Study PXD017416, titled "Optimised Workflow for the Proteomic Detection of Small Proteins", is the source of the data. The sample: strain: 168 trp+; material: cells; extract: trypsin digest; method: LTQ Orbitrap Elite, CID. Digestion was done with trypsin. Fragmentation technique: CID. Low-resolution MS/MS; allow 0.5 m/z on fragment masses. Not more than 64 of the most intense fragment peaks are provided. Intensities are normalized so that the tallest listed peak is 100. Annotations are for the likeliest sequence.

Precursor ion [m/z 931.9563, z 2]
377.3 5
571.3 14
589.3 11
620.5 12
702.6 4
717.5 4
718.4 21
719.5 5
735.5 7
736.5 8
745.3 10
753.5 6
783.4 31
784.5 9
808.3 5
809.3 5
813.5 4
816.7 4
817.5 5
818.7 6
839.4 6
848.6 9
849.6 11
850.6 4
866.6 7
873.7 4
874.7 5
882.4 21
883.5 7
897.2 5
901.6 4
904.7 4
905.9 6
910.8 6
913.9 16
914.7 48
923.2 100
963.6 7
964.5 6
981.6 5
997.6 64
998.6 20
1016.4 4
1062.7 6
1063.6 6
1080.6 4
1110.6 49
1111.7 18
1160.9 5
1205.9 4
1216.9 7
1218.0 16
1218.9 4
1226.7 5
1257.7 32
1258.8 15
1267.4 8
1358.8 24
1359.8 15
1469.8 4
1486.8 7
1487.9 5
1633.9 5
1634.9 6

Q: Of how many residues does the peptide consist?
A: Length: 15 residues.

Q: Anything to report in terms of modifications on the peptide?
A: Negative.

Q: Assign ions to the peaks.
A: 589.3 b5-NH3; 620.5 y5; 735.5 b6-H2O; 736.5 b6-NH3; 753.5 b6; 783.4 y6; 784.5 y6+i; 817.5 y13²⁺; 848.6 b7-H2O; 849.6 b7-NH3; 850.6 b7-NH3+i; 866.6 b7; 882.4 y7; 883.5 y7+i; 923.2 precursor-H2O²⁺; 963.6 b8-H2O; 981.6 b8; 997.6 y8; 998.6 y8+i; 1062.7 b9-H2O; 1080.6 b9; 1110.6 y9; 1111.7 y9+i; 1226.7 b10-NH3; 1257.7 y10; 1258.8 y10+i; 1358.8 y11; 1359.8 y11+i; 1633.9 y13; 1634.9 y13+i

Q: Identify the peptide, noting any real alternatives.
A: QTFQTFIDVYNEMVK, 99%

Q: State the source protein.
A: Uncharacterized protein YeaA (yeaA, O34803), residues 92 to 106.

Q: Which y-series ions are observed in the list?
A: y5, y6, y7, y8, y9, y10, y11 and y13.

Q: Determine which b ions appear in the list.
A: b6, b7, b8 and b9.